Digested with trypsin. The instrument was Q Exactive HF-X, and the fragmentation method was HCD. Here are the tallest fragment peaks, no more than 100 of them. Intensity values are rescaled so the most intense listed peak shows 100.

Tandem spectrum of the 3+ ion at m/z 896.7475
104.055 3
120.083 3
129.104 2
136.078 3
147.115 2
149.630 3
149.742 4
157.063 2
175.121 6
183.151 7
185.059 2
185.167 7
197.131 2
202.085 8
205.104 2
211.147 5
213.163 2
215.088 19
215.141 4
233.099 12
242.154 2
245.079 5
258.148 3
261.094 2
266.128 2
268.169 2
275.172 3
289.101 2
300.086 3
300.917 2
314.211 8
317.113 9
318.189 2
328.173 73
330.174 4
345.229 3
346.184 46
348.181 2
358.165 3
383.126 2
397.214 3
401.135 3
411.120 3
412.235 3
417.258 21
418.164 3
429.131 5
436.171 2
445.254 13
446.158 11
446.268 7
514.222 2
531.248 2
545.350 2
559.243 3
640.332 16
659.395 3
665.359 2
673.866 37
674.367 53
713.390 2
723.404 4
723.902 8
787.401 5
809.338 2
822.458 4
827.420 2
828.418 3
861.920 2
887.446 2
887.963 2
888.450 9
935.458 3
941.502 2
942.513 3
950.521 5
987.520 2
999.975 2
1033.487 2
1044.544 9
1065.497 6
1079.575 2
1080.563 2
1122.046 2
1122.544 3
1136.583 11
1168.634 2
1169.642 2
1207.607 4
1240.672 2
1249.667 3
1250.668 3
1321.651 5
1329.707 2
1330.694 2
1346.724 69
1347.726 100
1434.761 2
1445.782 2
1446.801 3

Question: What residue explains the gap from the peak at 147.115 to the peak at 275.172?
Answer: Spacing 128.057 -> glutamine (Q), residue mass 128.059.

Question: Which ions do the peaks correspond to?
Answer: {"640.332": "y5", "446.158": "b4", "1044.544": "y9", "317.113": "b3", "888.450": "y7", "202.085": "b2", "1065.497": "y17++", "429.131": "b4-NH3", "1321.651": "y11", "787.401": "y6", "1207.607": "y10", "104.055": "immonium M", "412.235": "y3", "1122.544": "y18++ isotope", "559.243": "b5", "136.078": "immonium Y", "935.458": "y15++", "300.086": "b3-NH3", "120.083": "immonium F", "258.148": "y2-NH3", "275.172": "y2", "418.164": "a4", "185.059": "b2-NH3", "999.975": "y16++", "147.115": "y1", "531.248": "a5", "1122.046": "y18++", "861.920": "y14++", "129.104": "y1-H2O", "987.520": "y8"}

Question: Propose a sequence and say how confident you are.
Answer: SNDEIMEFC[+57.0215]QLNYGVTFPMHQK - 99%
Probably mixed in: MTLVPLGEQYNVTGIR, 2+, precursor 895.99. Ions: y1 175.121, b2 233.099, y3 345.229, b3 346.184, b4 445.254, y5 545.350, y6 659.395, y7 822.458, y8 950.521, y10 1136.583, y11 1249.667, y12 1346.724